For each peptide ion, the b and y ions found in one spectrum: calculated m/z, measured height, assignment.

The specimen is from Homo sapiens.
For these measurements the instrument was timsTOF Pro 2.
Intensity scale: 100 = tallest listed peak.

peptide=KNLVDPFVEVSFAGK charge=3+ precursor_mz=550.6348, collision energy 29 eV
356.229	79	b3
422.240	88	y4
455.298	40	b4
509.272	93	y5
570.325	77	b5
571.316	100	b10++
608.340	71	y6
667.377	67	b6
737.383	84	y7
814.446	56	b7
836.451	87	y8
913.514	45	b8
983.520	45	y9
1042.557	58	b9

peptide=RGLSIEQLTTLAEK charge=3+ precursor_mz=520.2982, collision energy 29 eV
328.690	21	b6++
347.193	35	y3
414.246	37	b4
527.330	17	b5
561.324	33	y5
656.373	100	b6
662.372	26	y6
775.456	27	y7
784.431	19	b7
897.515	22	b8
903.515	21	y8

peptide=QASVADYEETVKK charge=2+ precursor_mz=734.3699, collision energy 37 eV
287.135	50	b3
386.203	100	b4
733.409	60	y6
735.331	48	b7
1011.499	61	y8
1082.536	30	y9
1268.637	61	y11

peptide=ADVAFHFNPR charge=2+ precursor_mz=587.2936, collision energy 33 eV
286.140	29	b3
386.215	42	y3
533.283	31	y4
641.304	55	b6
670.342	100	y5
788.373	25	b7
817.410	30	y6
888.448	37	y7
902.416	20	b8
987.516	25	y8

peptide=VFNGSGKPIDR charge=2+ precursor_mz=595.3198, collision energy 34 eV
361.187	48	b3
500.283	53	y4
562.262	100	b6
685.399	28	y6
690.357	4	b7
772.431	30	y7
829.453	45	y8
900.494	18	b9
943.496	35	y9
1015.521	26	b10
1090.564	48	y10

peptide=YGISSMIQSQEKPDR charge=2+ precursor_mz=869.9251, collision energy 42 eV
387.199	76	y3
421.208	38	b4
515.294	100	y4
639.281	58	b6
644.336	45	y5
772.395	73	y6
859.427	97	y7
967.455	23	b9
987.485	79	y8
1095.514	42	b10
1100.569	72	y9
1318.642	51	y11
1352.651	43	b12
1405.674	81	y12

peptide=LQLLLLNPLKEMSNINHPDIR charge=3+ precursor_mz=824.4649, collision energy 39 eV
500.283	48	y4
581.402	92	b5
889.454	84	y15++
978.512	29	y8
1002.538	90	y17++
1092.596	82	b19++
1115.622	86	y19++
1196.584	100	y10

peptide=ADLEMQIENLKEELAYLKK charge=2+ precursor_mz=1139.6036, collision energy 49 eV
300.155	52	b3
429.198	87	b4
551.355	100	y4
560.238	57	b5
688.297	72	b6
735.476	54	y6
930.424	53	b8
1285.646	77	b11
1348.783	26	y11
1543.731	46	b13
1590.910	74	y13

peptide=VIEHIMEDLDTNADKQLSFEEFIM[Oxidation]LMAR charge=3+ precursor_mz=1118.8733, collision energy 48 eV
479.261	36	b4
578.280	24	y9++
637.316	39	y5
648.811	68	b11++
741.351	63	b13++
852.428	42	b7
897.469	34	y7
983.483	85	b17++
1026.511	41	y8
1026.999	81	b18++
1155.554	48	y9
1194.582	27	y20++
1195.566	100	b10
1229.576	64	b21++
1303.110	56	b22++
1359.652	62	b23++
1389.654	61	y11
1481.694	32	b13

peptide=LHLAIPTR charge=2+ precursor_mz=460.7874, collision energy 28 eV
251.150	40	b2
364.234	26	b3
373.219	31	y3
435.271	3	b4
486.303	52	y4
548.355	28	b5
557.341	69	y5
670.425	100	y6
746.456	32	b7
807.484	42	y7

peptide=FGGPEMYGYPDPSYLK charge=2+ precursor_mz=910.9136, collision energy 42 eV
488.214	71	b5
607.345	51	y5
619.254	72	b6
722.372	89	y6
782.318	73	b7
819.425	45	y7
839.339	58	b8
982.488	36	y8
1002.403	54	b9
1039.510	100	y9
1099.455	78	b10
1202.573	46	y10
1214.482	23	b11
1333.613	54	y11